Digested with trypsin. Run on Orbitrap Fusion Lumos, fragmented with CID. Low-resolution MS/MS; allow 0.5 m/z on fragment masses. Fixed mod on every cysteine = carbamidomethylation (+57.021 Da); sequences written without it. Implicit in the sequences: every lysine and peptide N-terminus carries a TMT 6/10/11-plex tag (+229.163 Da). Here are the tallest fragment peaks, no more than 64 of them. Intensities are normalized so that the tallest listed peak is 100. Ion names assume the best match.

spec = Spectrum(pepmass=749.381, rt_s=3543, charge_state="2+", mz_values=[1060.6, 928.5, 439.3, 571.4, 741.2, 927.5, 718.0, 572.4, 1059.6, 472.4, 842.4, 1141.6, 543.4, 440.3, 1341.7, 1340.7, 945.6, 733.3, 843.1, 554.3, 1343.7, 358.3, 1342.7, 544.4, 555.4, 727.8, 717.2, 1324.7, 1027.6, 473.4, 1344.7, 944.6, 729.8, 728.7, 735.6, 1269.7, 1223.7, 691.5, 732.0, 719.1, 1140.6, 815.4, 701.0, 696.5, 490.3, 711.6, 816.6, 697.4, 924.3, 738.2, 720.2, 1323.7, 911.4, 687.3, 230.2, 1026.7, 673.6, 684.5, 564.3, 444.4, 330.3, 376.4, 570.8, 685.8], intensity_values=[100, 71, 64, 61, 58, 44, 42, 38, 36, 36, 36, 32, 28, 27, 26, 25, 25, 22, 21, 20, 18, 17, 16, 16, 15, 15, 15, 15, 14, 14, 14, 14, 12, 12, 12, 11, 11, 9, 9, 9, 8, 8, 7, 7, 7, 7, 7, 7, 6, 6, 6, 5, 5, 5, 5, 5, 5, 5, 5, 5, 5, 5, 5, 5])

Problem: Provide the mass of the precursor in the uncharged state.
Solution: Taking the proton mass 1.00728 off the m/z and then multiplying by 2 gives 1496.747 Da.

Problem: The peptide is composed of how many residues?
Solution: 10 residues long.

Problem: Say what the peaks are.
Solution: 439.3 (y3) | 927.5 (y7) | 1026.7 (y8) | 1140.6 (y9) | 570.8 (y9^2+) | 358.3 (b1) | 472.4 (b2) | 571.4 (b3) | 815.4 (b5) | 944.6 (b6) | 1059.6 (b7) | 1323.7 (b9) | 330.3 (a1) | 444.4 (a2) | 543.4 (a3) | 554.3 (y4 or b3-NH3) | 473.4 (b2 isotope)

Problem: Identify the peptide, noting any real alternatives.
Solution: QNVPFEDYTR, probability 0.99

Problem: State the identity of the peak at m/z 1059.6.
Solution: Ion b7 is the peak at m/z 1059.6: the first 7 residues (QNVPFED), charge 1+.